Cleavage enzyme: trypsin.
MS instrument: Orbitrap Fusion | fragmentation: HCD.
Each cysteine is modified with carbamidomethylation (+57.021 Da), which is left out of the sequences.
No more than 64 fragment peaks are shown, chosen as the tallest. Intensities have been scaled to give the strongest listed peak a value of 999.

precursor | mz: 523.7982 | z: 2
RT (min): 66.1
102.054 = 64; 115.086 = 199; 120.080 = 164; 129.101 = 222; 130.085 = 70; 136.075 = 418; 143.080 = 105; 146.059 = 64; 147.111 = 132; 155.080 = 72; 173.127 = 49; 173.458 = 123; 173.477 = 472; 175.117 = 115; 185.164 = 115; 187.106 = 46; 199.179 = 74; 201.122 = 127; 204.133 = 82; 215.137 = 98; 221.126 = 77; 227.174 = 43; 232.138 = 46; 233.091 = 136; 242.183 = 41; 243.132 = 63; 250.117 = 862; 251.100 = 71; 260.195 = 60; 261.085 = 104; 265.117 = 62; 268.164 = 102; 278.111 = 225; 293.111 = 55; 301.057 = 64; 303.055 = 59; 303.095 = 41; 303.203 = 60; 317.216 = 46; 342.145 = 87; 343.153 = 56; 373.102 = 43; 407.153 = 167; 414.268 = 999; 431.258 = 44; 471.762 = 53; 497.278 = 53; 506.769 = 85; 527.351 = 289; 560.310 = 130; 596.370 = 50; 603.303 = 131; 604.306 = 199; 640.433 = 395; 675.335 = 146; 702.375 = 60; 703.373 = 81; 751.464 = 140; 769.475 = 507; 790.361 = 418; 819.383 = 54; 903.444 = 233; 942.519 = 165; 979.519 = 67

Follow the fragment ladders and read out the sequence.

The precursor has m/z 523.7982 and charge 2+, which gives a neutral mass of 1045.582 Da.

In the y series, reading runs from the C-terminus and begins at water plus a proton (19.018):
y1 147.111: +128.093 = K
y2 260.195: +113.084 = L/I
y3 317.216: +57.021 = G
y4 414.268: +97.052 = P
y5 527.351: +113.083 = L/I
y6 640.433: +113.082 = L/I
y7 769.475: +129.042 = E
MH+ minus the last y ion: 277.11 = possibly N + Y (order not shown)

b ions: N-terminus first, starting mass one proton (1.007):
b2 278.111: +277.104 = possibly N + Y (order not shown)
b3 407.153: +129.042 = E

Sequence with mass gaps: {277.104}ELLPGLK. L = Leu or Ile.

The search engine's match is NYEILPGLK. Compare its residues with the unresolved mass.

277.104 Da is NY, whose residues add up to 277.106.
Its calculated mass is 1045.581 Da, and the precursor gives 1045.582.

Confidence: 0.99
Marked peaks:
102.054 imm E
129.101 y1-H2O
130.085 y1-NH3
136.075 imm Y
147.111 y1
155.080 internal PG
199.179 internal IL-CO
215.137 internal EI-CO
227.174 internal IL
242.183 y2-H2O
243.132 internal EI
250.117 a2
260.195 y2
261.085 b2-NH3
265.117 internal YE-CO
268.164 internal LPG
278.111 b2
293.111 internal YE
317.216 y3
407.153 b3
414.268 y4
527.351 y5
640.433 y6
751.464 y7-H2O
769.475 y7